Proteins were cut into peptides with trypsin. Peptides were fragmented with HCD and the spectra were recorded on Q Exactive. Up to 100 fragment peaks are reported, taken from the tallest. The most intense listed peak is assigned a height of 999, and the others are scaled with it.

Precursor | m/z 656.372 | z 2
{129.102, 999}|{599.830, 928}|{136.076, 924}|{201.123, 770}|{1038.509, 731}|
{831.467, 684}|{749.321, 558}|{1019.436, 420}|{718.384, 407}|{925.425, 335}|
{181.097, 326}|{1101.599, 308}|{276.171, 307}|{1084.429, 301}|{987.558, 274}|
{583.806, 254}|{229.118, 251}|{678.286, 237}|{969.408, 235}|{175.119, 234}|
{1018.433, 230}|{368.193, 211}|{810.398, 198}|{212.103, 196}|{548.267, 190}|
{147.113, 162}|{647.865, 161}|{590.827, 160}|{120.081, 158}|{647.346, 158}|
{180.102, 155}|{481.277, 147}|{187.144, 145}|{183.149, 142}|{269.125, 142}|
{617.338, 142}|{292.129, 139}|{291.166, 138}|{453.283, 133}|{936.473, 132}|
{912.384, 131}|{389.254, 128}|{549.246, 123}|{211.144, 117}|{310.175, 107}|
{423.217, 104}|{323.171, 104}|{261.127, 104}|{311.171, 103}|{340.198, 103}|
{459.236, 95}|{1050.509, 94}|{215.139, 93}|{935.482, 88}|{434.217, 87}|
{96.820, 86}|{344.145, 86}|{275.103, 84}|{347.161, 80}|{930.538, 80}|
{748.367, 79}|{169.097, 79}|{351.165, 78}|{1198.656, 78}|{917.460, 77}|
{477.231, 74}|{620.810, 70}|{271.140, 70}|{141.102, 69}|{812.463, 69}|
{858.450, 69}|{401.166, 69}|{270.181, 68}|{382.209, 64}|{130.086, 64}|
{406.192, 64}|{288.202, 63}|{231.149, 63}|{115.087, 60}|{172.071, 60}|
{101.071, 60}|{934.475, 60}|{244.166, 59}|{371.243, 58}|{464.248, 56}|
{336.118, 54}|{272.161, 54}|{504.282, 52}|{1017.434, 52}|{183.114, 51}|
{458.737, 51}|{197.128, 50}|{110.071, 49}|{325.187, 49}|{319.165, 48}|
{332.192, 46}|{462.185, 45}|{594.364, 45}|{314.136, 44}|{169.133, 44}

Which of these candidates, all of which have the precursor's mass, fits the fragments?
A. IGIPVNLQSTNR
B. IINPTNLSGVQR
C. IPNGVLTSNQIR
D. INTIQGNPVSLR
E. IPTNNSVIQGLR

C, i.e. IPNGVLTSNQIR.

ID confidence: confident
Labelled peaks:
  599.830 y11++
  831.467 y7
  718.384 y6
  1101.599 y10
  987.558 y9
  175.119 y1
  368.193 internal PNGV
  647.865 p-NH3++
  590.827 y11-H2O++
  481.277 b5
  183.149 a2
  269.125 internal PNG
  617.338 y5
  453.283 a5
  211.144 b2
  930.538 y8
  1198.656 y11
  271.140 internal NGV
  270.181 internal GVL
  382.209 b4
  288.202 y2
  101.071 Imm-Q
  464.248 b5-NH3
  325.187 b3
  594.364 b6
Probable co-eluting peptide: FKLDYVAADGSK/2 at m/z 657.34, with y1 147.113, b2 276.171, y3 291.166, b3 389.254, y4 406.192, y5 477.231, b4 504.282, y6 548.267, y8 810.398, y9 925.425, y10 1038.509